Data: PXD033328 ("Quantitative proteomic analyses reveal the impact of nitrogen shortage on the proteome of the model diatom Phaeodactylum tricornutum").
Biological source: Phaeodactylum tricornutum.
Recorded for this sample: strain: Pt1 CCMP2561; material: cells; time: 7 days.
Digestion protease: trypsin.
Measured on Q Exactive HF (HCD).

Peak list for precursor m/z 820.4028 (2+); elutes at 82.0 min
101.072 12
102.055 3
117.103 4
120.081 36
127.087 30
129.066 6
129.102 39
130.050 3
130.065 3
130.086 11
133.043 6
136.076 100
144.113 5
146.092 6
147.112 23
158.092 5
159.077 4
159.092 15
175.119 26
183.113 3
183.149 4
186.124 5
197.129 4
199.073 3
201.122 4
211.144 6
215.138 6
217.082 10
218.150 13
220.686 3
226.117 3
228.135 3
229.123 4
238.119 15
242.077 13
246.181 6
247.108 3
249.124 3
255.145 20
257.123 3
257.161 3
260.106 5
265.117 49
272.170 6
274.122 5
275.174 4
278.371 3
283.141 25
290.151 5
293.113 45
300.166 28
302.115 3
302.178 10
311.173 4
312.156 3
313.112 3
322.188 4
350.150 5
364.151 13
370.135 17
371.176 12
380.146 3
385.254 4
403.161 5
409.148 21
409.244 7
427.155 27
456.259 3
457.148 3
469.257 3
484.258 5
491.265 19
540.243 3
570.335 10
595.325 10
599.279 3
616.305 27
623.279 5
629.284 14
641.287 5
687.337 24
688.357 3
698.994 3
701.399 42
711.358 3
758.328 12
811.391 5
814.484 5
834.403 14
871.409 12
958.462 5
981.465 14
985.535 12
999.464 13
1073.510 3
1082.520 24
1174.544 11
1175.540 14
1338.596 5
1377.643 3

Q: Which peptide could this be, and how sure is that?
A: YEASGFGNLPIC[Carbamidomethyl]IAK (90%)

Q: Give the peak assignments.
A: 102.06 (imm(E)), 120.08 (imm(F)), 129.10 (y_1-H2O), 130.09 (y_1-NH3), 133.04 (imm(C(cam))), 136.08 (imm(Y)), 147.11 (y_1), 201.12 (y_2-NH3), 218.15 (y_2), 265.12 (a_2), 293.11 (b_2), 364.15 (b_3), 371.18 (int. PIC[Carbamidomethyl]), 456.26 (y_8-NH3++), 484.26 (int. LPIC[Carbamidomethyl]), 491.27 (y_4), 595.33 (y_11++), 701.40 (y_6), 814.48 (y_7)

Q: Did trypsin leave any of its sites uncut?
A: Zero.

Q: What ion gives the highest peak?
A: m/z 136.076 is imm(Y): the immonium ion of tyrosine.